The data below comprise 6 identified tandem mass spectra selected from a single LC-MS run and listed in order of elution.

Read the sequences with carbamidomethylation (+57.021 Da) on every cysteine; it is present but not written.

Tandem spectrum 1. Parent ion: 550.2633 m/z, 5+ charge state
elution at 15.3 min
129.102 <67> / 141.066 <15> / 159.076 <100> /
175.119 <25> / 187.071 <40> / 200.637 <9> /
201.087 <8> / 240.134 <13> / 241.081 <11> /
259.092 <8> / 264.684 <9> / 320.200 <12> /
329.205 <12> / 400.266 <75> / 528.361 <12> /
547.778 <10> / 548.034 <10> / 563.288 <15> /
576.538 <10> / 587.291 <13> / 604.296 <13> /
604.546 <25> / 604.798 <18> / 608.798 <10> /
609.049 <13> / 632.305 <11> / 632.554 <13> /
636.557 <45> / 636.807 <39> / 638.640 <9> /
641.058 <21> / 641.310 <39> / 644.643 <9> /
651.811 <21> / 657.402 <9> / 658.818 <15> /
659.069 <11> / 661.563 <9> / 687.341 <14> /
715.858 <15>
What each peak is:
159.076  a2
175.119  y1
187.071  b2
200.637  y3 2+
201.087  internal-AE
241.081  internal-EE-H2O
259.092  internal-EE
264.684  y4 2+
320.200  y5-H2O 2+
329.205  y5 2+
400.266  y3
528.361  y4
563.288  y13 3+
587.291  y9 2+
644.643  y15 3+
651.811  y10 2+
657.402  y5
687.341  y16 3+
715.858  y11 2+
Top candidate: DAEEN[Deamidated]KKEDKEKEEEEEEKPKR
Reliability: 0.95
Alternatives: none in contention
Calculated monoisotopic mass: 2746.2781 Da | Mass error: +0.7 ppm | Matched intensity: 50% | Backbone bonds with an ion: 11 of 21

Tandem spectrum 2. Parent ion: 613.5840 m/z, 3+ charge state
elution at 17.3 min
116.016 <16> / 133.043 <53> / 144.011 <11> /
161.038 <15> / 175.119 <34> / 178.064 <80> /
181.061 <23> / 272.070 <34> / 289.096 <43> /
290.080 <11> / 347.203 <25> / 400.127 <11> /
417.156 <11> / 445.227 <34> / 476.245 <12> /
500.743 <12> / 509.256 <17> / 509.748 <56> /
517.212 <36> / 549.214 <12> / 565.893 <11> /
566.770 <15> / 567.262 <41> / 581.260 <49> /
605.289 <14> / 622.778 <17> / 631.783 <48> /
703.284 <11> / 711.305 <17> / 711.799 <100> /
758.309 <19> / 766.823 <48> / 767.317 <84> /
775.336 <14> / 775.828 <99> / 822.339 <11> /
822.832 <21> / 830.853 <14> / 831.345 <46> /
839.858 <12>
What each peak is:
133.043  a1
175.119  y1
272.070  b2-NH3
289.096  b2
290.080  internal-CE
347.203  y3
400.127  b3-NH3
417.156  b3
445.227  y7 2+
476.245  y4
500.743  y8-H2O 2+
509.748  y8 2+
567.262  y9 2+
605.289  y5
622.778  y10-H2O 2+
631.783  y10 2+
703.284  y11-NH3 2+
711.799  y11 2+
766.823  y12-H2O 2+
767.317  y12-NH3 2+
775.828  y12 2+
830.853  y13-H2O 2+
831.345  y13-NH3 2+
839.858  y13 2+
Top candidate: CQQCEDQ[Deamidated]QREEATR
Reliability: 0.90
Alternatives: CQQCEDQQ[Deamidated]REEATR (prob. 0.10)
Calculated monoisotopic mass: 1837.7319 Da | Mass error: -1.0 ppm | Matched intensity: 70% | Backbone bonds with an ion: 11 of 13

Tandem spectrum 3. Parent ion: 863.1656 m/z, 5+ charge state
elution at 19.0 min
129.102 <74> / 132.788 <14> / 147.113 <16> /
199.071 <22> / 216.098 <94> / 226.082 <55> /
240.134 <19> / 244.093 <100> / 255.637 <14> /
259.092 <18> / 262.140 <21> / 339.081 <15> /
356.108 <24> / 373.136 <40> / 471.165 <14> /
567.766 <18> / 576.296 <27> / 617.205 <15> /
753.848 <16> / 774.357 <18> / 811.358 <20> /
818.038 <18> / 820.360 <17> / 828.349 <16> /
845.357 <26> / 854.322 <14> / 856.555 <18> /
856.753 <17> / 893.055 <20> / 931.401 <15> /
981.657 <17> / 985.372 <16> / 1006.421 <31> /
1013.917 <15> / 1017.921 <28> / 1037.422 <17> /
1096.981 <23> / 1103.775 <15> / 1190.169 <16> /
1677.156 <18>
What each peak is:
129.102  y1-H2O
147.113  y1
216.098  a2
226.082  b2-H2O
244.093  b2
259.092  internal-EE
262.140  y2
356.108  b3-NH3
373.136  b3
567.766  y10 2+
576.296  y5
617.205  b5
753.848  y13 2+
774.357  y21 3+
811.358  y14 2+
820.360  y7
931.401  y8-H2O
985.372  b8-NH3
1006.421  y9
1096.981  y20 2+
Top candidate: NEEEDQKEDEEDQNEEKGEAGKEDKDEKGEEDGKEDK at M+1
Reliability: 0.90
Alternatives: none in contention
Calculated monoisotopic mass: 4309.7862 Da | Matched intensity: 65% | Backbone bonds with an ion: 13 of 36

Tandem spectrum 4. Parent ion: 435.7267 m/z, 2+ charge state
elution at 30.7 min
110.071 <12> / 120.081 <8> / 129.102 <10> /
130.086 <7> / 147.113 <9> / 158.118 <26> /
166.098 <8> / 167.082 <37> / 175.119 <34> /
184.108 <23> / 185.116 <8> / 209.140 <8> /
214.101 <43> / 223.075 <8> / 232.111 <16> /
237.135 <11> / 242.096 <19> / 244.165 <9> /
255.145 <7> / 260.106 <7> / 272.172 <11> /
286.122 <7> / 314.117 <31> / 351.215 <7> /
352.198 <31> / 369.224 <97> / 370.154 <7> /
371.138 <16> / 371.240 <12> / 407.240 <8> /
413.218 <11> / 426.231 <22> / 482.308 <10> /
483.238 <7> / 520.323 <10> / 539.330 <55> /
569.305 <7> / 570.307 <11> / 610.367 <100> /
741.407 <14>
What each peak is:
175.119  y1
232.111  a2
242.096  b2-H2O
255.145  y2-NH3
260.106  b2
272.172  y2
314.117  b3-NH3
351.215  y3-H2O
352.198  y3-NH3
369.224  y3
370.154  b4-H2O
371.138  b4-NH3
426.231  prec-H2O 2+
482.308  y4
483.238  b5-H2O
539.330  y5
610.367  y6
741.407  y7
Top candidate: QMAGLPPR at M+1
Reliability: 0.90
Alternatives: none in contention
Calculated monoisotopic mass: 868.4589 Da | Matched intensity: 63% | Backbone bonds with an ion: 7 of 7

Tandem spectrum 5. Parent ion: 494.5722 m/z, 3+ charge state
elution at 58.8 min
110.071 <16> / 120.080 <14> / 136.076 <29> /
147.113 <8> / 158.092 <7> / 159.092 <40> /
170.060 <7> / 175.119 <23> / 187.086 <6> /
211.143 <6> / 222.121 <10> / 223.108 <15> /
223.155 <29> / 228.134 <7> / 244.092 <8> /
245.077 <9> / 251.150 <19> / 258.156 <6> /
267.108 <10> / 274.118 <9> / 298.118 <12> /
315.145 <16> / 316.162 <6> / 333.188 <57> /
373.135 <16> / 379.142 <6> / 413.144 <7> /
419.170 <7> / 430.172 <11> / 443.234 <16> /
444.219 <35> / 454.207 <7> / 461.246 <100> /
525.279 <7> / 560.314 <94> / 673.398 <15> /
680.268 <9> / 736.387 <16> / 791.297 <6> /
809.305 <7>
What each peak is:
136.076  immonium Y
158.092  y1-NH3
159.092  immonium W
175.119  y1
222.121  y4-H2O 2+
223.108  a2
228.134  internal-VQ
244.092  internal-QD
245.077  internal-DE
258.156  y2-H2O
274.118  internal-SW
315.145  internal-WQ
316.162  y3-NH3
333.188  y3
373.135  internal-QDE
419.170  b3-H2O
430.172  internal-WQD
443.234  y4-H2O
444.219  y4-NH3
461.246  y4
560.314  y5
673.398  y6
680.268  b5
791.297  b6-H2O
809.305  b6
Top candidate: YSWQDEIVQGTR
Reliability: 0.99
Alternatives: none in contention
Calculated monoisotopic mass: 1480.6947 Da | Mass error: +0.1 ppm | Matched intensity: 77% | Backbone bonds with an ion: 6 of 11

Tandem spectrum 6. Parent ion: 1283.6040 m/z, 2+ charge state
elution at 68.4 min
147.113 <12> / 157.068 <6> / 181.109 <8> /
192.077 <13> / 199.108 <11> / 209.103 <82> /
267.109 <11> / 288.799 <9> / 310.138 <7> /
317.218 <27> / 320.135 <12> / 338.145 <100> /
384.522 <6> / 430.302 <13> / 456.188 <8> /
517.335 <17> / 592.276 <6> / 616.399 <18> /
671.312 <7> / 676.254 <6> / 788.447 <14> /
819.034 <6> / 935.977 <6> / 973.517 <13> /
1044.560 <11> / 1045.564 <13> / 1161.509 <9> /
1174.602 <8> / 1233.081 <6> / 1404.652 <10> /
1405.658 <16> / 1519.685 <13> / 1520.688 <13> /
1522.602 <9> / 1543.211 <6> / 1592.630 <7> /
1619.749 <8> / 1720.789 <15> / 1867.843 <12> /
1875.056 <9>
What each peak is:
147.113  y1
181.109  a2
199.108  internal-PT
209.103  b2
267.109  internal-HE
317.218  y3
320.135  b3-H2O
338.145  b3
430.302  y4
517.335  y5
616.399  y6
788.447  y8
1045.564  y11
1161.509  b10
1174.602  y12
1405.658  y14
1520.688  y15
1619.749  y16
1720.789  y17
1867.843  y18
Top candidate: AHEPTYFTVDCAEAGQ[Deamidated]GDVSIGIK
Reliability: 0.85
Alternatives: AHEPTYFTVDCAEAGQGDVSIGIK at M+1 (prob. 0.05)
Calculated monoisotopic mass: 2565.1693 Da | Mass error: +9.4 ppm | Matched intensity: 72% | Backbone bonds with an ion: 15 of 23

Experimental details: Sampled organism(s): Homo sapiens. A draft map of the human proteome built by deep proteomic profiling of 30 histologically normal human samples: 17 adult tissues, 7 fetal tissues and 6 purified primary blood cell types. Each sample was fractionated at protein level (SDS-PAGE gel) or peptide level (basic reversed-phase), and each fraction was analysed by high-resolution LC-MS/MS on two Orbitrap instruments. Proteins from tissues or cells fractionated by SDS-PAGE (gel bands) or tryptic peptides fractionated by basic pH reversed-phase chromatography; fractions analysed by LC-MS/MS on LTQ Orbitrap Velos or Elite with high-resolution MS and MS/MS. The protease here was trypsin. Ion dissociation was performed by HCD.